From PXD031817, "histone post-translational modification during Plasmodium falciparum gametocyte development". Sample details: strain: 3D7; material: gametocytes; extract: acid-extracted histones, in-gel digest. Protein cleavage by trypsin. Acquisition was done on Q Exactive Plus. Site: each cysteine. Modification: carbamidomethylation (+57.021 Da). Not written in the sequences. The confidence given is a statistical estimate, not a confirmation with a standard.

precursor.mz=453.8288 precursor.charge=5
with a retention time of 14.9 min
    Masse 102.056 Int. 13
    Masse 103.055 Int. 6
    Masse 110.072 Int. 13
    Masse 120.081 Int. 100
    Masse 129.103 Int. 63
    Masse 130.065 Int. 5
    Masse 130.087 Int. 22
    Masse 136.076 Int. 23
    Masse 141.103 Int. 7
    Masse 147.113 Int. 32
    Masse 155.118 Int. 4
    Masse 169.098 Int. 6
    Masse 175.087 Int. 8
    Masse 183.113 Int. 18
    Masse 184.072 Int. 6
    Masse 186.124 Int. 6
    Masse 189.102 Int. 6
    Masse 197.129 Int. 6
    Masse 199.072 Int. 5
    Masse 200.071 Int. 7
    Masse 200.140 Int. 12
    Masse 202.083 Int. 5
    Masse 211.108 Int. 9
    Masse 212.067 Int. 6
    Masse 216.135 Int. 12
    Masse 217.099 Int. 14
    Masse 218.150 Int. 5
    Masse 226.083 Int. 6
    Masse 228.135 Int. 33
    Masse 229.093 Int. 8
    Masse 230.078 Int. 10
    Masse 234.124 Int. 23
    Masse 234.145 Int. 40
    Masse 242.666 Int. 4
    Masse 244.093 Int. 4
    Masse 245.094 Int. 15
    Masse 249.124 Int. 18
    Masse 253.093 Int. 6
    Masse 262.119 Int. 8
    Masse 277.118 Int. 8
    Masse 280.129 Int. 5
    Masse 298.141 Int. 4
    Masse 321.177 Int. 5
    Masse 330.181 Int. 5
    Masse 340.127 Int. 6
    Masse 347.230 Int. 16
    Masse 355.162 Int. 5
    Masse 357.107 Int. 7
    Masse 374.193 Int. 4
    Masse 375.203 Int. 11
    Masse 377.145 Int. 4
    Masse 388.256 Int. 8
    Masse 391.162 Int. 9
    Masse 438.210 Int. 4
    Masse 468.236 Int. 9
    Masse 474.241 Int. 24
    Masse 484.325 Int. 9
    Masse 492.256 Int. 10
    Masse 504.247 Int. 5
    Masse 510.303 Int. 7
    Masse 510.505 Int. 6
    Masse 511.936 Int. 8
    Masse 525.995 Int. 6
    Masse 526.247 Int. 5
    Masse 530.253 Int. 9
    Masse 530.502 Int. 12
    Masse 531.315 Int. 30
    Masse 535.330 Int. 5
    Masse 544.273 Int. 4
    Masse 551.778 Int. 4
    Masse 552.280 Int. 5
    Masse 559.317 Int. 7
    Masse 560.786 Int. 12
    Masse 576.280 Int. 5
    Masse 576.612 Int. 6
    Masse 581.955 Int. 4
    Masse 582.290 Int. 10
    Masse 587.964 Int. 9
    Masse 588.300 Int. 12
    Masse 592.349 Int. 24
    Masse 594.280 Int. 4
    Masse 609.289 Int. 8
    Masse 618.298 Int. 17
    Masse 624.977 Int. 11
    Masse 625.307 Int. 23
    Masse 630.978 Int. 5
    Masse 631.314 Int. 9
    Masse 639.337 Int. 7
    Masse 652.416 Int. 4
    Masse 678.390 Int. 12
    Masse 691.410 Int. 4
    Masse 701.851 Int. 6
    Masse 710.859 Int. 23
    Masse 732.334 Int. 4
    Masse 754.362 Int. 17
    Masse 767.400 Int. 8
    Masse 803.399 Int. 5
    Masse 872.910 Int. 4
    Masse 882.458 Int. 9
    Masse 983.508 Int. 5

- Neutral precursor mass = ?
  Taking the proton mass 1.00728 off the m/z and then multiplying by 5 gives 2264.108 Da.

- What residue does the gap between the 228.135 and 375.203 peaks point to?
  Subtraction gives 147.068, which matches the residue mass of phenylalanine (F) (147.068).

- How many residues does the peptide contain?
  The peptide has 19 residues.

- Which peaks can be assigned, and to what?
  y_1 +K = 147.11; y_2 +S = 234.15; y_3 +L = 347.23; y_5 +EY = 639.34; y_6 +D = 754.36; y_7 +K = 882.46; y_8 +T = 983.51; y_8++ = 492.26; y_9++ +H = 560.79; y_9+++ = 374.19; y_12++ +GKD = 710.86; y_12+++ = 474.24; y_13++ +L = 767.40; y_13+++ = 511.94; y_15+++ +NN = 587.96; y_16+++ +E = 630.98; b_2 +IN = 228.14; b_3 +F = 375.20; b_4 +E = 504.25; b_6 +NN = 732.33; y_1-H2O = 129.10; y_1-NH3 = 130.09; y_2-H2O = 216.14; y_9-H2O++ = 551.78; y_10-H2O++ = 609.29; y_12-H2O++ = 701.85; b_2-NH3 = 211.11; a_2 = 200.14; internal-GK = 186.12; internal-EN-H2O = 226.08; internal-NN = 229.09; internal-NF-CO = 234.12; internal-EN = 244.09; internal-FE-CO = 249.12; internal-DH = 253.09; internal-NF = 262.12; internal-FE = 277.12; internal-NFE = 391.16; internal-GKDH = 438.21; E immonium = 102.06; H immonium = 110.07; F immonium = 120.08; Y immonium = 136.08; y_9-H2O++ 13C = 552.28; y_15+++ 13C = 588.30; y_16+++ 13C = 631.31

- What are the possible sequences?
  INFENNLGKDHTKDEYLSK [near certain, 99%]